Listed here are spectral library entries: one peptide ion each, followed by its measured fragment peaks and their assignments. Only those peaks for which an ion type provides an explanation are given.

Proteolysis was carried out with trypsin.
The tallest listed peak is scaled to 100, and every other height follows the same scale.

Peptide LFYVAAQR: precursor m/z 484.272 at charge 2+
120.081 = 100 "F immonium"
136.076 = 45 "Y immonium"
143.082 = 2 "int. AA"
143.118 = 5 "int. VA-CO"
157.109 = 2 "y(1)-H2O"
158.092 = 6 "y(1)-NH3"
171.113 = 3 "int. VA"
175.119 = 36 "y(1)"
200.103 = 4 "int. AQ"
233.165 = 66 "a(2)"
235.144 = 16 "int. YV-CO"
242.151 = 2 "int. VAA"
261.160 = 29 "b(2)"
263.138 = 5 "int. YV"
271.142 = 3 "int. AAQ"
283.144 = 8 "int. FY-CO"
286.151 = 10 "y(2)-NH3"
303.180 = 3 "y(2)"
311.140 = 5 "int. FY"
334.177 = 4 "int. YVA"
357.188 = 5 "y(3)-NH3"
374.215 = 8 "y(3)"
405.214 = 2 "int. YVAA"
424.226 = 3 "b(3)"
428.224 = 5 "y(4)-NH3"
445.252 = 46 "y(4)"
544.320 = 35 "y(5)"
690.354 = 3 "y(6)-NH3"
707.383 = 79 "y(6)"
854.451 = 15 "y(7)"
Certainty: confident, 99%

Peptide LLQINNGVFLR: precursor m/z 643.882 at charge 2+
120.081 = 44 "F immonium"
158.092 = 11 "y(1)-NH3"
175.119 = 100 "y(1)"
199.181 = 96 "a(2)"
227.176 = 34 "b(2)"
271.177 = 8 "y(2)-NH3"
288.204 = 11 "y(2)"
355.235 = 24 "b(3)"
385.182 = 9 "int. NNGV"
418.244 = 8 "y(3)-NH3"
435.271 = 20 "y(3)"
591.361 = 20 "y(5)"
705.399 = 13 "y(6)"
802.418 = 10 "y(7)-NH3"
819.446 = 73 "y(7)"
932.532 = 59 "y(8)"
1043.566 = 20 "y(9)-NH3"
1060.590 = 40 "y(9)"
Certainty: confident, 99%